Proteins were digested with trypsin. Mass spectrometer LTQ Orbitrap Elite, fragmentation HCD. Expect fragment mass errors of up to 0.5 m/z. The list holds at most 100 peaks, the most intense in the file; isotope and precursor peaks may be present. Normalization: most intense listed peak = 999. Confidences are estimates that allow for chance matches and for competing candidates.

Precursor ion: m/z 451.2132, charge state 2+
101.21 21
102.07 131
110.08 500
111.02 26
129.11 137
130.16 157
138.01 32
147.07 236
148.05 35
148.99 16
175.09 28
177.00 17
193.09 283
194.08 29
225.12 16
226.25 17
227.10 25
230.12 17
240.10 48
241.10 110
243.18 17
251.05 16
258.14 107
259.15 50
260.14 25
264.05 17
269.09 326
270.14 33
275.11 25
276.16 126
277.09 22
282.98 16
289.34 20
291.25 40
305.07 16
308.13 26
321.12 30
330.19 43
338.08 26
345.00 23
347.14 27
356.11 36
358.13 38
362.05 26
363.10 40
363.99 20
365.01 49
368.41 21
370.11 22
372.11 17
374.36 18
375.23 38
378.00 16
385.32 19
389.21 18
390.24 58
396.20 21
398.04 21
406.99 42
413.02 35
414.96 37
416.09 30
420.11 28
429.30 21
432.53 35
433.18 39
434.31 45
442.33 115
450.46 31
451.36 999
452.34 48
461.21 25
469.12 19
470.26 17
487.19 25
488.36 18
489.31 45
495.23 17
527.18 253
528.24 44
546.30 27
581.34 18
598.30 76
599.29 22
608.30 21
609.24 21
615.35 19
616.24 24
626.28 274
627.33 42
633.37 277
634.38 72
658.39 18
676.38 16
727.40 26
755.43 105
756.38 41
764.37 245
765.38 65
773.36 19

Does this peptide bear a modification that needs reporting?
Negative.

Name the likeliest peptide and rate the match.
{"HMSGNVEK": "almost certain"}

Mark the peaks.
129.11: y1-H2O+
147.07: y1+
241.10: a2+
251.05: b2-H2O+
258.14: y2-H2O+
269.09: b2+
276.16: y2+
338.08: b3-H2O+
356.11: b3+
375.23: y3+
442.33: precursor-H2O++
489.31: y4+
527.18: b5+
546.30: y5+
598.30: a6+
608.30: b6-H2O+
609.24: b6-NH3+
615.35: y6-H2O+
626.28: b6+
627.33: b6+ M+1
633.37: y6+
634.38: y6+ M+1
755.43: b7+
756.38: b7+ M+1
764.37: y7+
765.38: y7+ M+1